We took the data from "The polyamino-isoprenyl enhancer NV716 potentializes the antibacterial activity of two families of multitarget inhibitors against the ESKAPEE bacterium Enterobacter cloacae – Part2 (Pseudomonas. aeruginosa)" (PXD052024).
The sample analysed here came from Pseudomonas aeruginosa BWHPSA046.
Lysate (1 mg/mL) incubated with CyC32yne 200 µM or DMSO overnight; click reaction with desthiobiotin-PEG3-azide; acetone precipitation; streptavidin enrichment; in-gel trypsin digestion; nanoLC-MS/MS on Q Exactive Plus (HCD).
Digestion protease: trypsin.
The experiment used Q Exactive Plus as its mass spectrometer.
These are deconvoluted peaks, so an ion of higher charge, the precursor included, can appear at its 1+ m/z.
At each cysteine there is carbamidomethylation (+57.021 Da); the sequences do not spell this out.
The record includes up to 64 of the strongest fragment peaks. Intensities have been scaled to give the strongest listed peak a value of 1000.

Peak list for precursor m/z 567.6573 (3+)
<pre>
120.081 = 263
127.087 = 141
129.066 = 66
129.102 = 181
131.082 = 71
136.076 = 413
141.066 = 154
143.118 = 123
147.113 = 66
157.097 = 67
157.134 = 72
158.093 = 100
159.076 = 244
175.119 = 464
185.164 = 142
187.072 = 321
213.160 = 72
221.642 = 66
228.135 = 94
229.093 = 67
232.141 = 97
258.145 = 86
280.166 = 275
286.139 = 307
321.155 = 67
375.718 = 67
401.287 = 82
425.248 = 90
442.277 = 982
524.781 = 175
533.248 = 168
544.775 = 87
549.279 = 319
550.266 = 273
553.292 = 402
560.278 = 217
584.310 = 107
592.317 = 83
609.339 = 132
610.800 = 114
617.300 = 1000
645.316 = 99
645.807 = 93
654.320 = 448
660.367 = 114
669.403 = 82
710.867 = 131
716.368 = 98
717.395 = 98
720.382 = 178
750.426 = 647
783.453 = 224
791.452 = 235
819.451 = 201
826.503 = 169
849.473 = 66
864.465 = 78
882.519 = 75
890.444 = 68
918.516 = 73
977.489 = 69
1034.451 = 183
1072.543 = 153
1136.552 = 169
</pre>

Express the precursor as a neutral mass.
1699.950 Da [(m/z − 1.00728) × 3].

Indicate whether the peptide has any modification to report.
None.

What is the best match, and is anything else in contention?
AGVVQHQVVNNLPLGR
Chance of being right: 99%

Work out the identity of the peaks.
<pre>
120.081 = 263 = ?
127.087 = 141 = ?
129.066 = 66 = b2
129.102 = 181 = ?
131.082 = 71 = ?
136.076 = 413 = ?
141.066 = 154 = ?
143.118 = 123 = ?
147.113 = 66 = ?
157.097 = 67 = ?
157.134 = 72 = ?
158.093 = 100 = y1-NH3
159.076 = 244 = ?
175.119 = 464 = y1
185.164 = 142 = ?
187.072 = 321 = ?
213.160 = 72 = ?
221.642 = 66 = y4++
228.135 = 94 = b3
229.093 = 67 = ?
232.141 = 97 = y2
258.145 = 86 = ?
280.166 = 275 = ?
286.139 = 307 = ?
321.155 = 67 = ?
375.718 = 67 = ?
401.287 = 82 = ?
425.248 = 90 = y4-NH3
442.277 = 982 = y4
524.781 = 175 = ?
533.248 = 168 = ?
544.775 = 87 = ?
549.279 = 319 = ?
550.266 = 273 = ?
553.292 = 402 = ?
560.278 = 217 = ?
584.310 = 107 = ?
592.317 = 83 = b6
609.339 = 132 = ?
610.800 = 114 = ?
617.300 = 1000 = ?
645.316 = 99 = ?
645.807 = 93 = ?
654.320 = 448 = ?
660.367 = 114 = ?
669.403 = 82 = y6
710.867 = 131 = ?
716.368 = 98 = ?
717.395 = 98 = ?
720.382 = 178 = b7
750.426 = 647 = ?
783.453 = 224 = y7
791.452 = 235 = a8
819.451 = 201 = b8
826.503 = 169 = ?
849.473 = 66 = ?
864.465 = 78 = ?
882.519 = 75 = y8
890.444 = 68 = ?
918.516 = 73 = b9
977.489 = 69 = ?
1034.451 = 183 = ?
1072.543 = 153 = ?
1136.552 = 169 = ?
</pre>

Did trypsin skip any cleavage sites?
Count: 0.